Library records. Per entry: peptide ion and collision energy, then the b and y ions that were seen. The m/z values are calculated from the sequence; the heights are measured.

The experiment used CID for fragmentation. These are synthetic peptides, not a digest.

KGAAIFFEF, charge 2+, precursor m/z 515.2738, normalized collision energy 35
166.086; 244 (y1)
186.124; 4 (b2)
257.161; 5 (b3)
295.129; 87 (y2)
328.198; 30 (b4)
368.213; 26 (b7^2)
432.734; 163 (b8^2)
441.282; 463 (b5)
442.197; 183 (y3)
588.350; 197 (b6)
589.266; 385 (y4)
702.350; 23 (y5)
735.419; 286 (b7)
773.387; 5 (y6)
844.424; 2 (y7)
864.461; 999 (b8)
901.445; 1 (y8)

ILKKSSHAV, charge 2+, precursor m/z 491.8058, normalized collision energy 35
189.123; 39 (y2)
227.175; 105 (b2)
242.186; 24 (b4^2)
326.182; 51 (y3)
329.218; 21 (b6^2)
355.270; 38 (b3)
378.722; 484 (y7^2)
397.748; 306 (b7^2)
413.214; 58 (y4)
433.266; 999 (b8^2)
435.264; 317 (y8^2)
483.365; 455 (b4)
500.246; 69 (y5)
570.397; 17 (b5)
628.341; 313 (y6)
657.429; 33 (b6)
756.436; 390 (y7)
794.488; 84 (b7)
865.525; 4 (b8)
869.520; 36 (y8)

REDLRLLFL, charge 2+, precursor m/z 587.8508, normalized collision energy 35
279.170; 67 (y2)
286.151; 51 (b2)
331.223; 1 (y5^2)
335.685; 106 (b5^2)
387.765; 2 (y6^2)
392.227; 59 (b6^2)
392.254; 59 (y3)
401.178; 857 (b3)
445.279; 5 (y7^2)
448.769; 175 (b7^2)
505.338; 7 (y4)
509.800; 15 (y8^2)
514.262; 73 (b4)
522.303; 341 (b8^2)
661.440; 84 (y5)
670.363; 16 (b5)
774.524; 999 (y6)
783.447; 2 (b6)
889.551; 54 (y7)
896.531; 5 (b7)
1018.593; 57 (y8)
1043.600; 4 (b8)

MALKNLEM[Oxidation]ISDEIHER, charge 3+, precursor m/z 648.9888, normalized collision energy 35
203.085; 92 (b2)
221.114; 78 (y3^2)
277.656; 105 (y4^2)
304.162; 186 (y2)
316.169; 142 (b3)
336.199; 22 (b6^2)
342.177; 104 (y5^2)
399.691; 81 (y6^2)
441.220; 545 (y3)
443.207; 336 (y7^2)
444.264; 122 (b4)
474.238; 456 (b8^2)
499.749; 150 (y8^2)
530.780; 81 (b9^2)
554.305; 374 (y4)
558.307; 123 (b5)
573.266; 386 (y9^2)
574.296; 347 (b10^2)
637.788; 374 (y10^2)
671.391; 107 (b6)
683.347; 339 (y5)
694.330; 127 (y11^2)
696.331; 126 (b12^2)
751.351; 464 (y12^2)
752.873; 156 (b13^2)
798.374; 710 (y6)
800.433; 303 (b7)
815.399; 526 (y13^2)
821.402; 237 (b14^2)
871.941; 702 (y14^2)
885.406; 999 (y7)
907.459; 517 (y15^2)
947.469; 294 (b8)
998.490; 236 (y8)
1060.553; 141 (b9)
1145.526; 19 (y9)
1147.585; 43 (b10)
1262.612; 45 (b11)
1274.568; 7 (y10)
1387.652; 1 (y11)
1391.655; 27 (b12)
1501.695; 3 (y12)
1504.739; 27 (b13)
1641.797; 2 (b14)

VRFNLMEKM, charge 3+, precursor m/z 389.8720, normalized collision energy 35
150.058; 25 (y1)
202.126; 5 (b3^2)
204.102; 13 (y3^2)
256.177; 61 (b2)
259.148; 78 (b4^2)
269.622; 292 (y4^2)
278.153; 54 (y2)
315.690; 586 (b5^2)
326.164; 157 (y5^2)
381.210; 396 (b6^2)
403.245; 13 (b3)
407.196; 986 (y3)
445.731; 19 (b7^2)
456.720; 65 (y7^2)
509.779; 69 (b8^2)
517.288; 356 (b4)
534.770; 27 (y8^2)
538.236; 999 (y4)
630.372; 461 (b5)
651.320; 21 (y5)
761.413; 5 (b6)
765.363; 1 (y6)
890.455; 17 (b7)